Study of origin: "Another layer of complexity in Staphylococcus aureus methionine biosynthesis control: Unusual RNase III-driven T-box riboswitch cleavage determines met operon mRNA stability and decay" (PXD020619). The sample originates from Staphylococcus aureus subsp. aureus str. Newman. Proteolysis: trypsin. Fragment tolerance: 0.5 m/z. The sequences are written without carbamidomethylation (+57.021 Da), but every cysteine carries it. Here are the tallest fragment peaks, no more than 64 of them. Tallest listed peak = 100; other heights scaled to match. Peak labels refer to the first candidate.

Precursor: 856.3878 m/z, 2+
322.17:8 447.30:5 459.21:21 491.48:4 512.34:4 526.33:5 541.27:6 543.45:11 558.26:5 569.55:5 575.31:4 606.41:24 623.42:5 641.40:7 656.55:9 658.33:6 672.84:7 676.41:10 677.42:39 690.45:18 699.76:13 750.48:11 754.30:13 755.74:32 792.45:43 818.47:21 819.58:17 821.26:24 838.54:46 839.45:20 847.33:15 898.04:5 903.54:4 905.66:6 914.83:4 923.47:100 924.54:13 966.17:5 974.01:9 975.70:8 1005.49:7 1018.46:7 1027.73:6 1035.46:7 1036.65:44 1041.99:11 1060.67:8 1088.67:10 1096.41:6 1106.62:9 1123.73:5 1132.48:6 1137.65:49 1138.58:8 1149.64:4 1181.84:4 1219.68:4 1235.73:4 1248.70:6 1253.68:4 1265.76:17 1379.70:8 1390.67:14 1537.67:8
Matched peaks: 923.47 -> y7, 1137.65 -> y9, 1036.65 -> y8, 792.45 -> y6, 677.42 -> y5, 755.74 -> y12^2, 606.41 -> y4, 459.21 -> y3, 690.45 -> y11^2, 1265.76 -> y10, 847.33 -> precursor-18^2, 1390.67 -> b12, 924.54 -> y7 isotope, 1088.67 -> b10-18, 676.41 -> b6, 1106.62 -> b10, 1537.67 -> b13, 1379.70 -> y11, 1138.58 -> y9 isotope, 322.17 -> y2, 1018.46 -> b9-17, 1035.46 -> b9, 1248.70 -> y10-17, 658.33 -> b6-18, 558.26 -> b5-17, 447.30 -> b4, 569.55 -> y9^2, 903.54 -> b8-17, 575.31 -> b5, 1235.73 -> b11-18, 1253.68 -> b11
Peptide: SNMNQTIMDAFHFR
P(correct): 99%
Runners-up: none in contention
PTMs: none; Elemental formula: C73H110N22O22S2; Theoretical neutral mass: 1710.7606 Da; Intensity explained: 63%; Cleavages seen: 12 of 13; Protein match: Putative NAD(P)H nitroreductase SAV2523 (SAV2523, Q99RB2); Residues: 2-15; Taxon: Staphylococcus aureus